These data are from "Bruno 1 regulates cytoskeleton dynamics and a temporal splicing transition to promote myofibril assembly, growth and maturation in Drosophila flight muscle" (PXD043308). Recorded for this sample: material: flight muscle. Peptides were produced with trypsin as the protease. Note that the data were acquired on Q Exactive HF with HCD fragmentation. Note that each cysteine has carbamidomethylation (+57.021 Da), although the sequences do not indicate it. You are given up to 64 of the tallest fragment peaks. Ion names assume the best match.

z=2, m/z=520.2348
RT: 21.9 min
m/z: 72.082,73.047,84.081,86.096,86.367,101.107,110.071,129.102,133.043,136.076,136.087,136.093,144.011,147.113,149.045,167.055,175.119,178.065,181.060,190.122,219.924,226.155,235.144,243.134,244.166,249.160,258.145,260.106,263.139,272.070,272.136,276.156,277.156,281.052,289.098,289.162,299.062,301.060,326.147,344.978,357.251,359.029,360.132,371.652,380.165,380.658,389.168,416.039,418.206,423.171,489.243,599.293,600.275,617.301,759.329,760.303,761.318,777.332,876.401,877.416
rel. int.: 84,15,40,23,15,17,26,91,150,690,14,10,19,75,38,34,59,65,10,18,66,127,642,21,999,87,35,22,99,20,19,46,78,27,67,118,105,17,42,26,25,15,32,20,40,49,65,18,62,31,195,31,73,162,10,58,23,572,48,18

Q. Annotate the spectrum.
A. 175.119 [y1 +R]; 289.162 [y2 +N]; 418.206 [y3 +E]; 489.243 [y4 +A]; 617.301 [y5 +Q]; 777.332 [y6 +C]; 389.168 [y6^2+]; 876.401 [y7 +V]; 263.139 [b2 +YV]; 423.171 [b3 +C]; 272.136 [y2-NH3]; 599.293 [y5-H2O]; 600.275 [y5-NH3]; 759.329 [y6-H2O]; 760.303 [y6-NH3]; 380.165 [y6-H2O^2+]; 380.658 [y6-NH3^2+]; 235.144 [a2]; 260.106 [int(VC)]; 289.098 [int(CQ)]; 360.132 [int(CQA)]; 72.082 [Imm-V]; 133.043 [Imm-C(cam)]; 136.076 [Imm-Y]

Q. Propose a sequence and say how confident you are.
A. YVCQAENR
Probability: 99%
Competing matches: -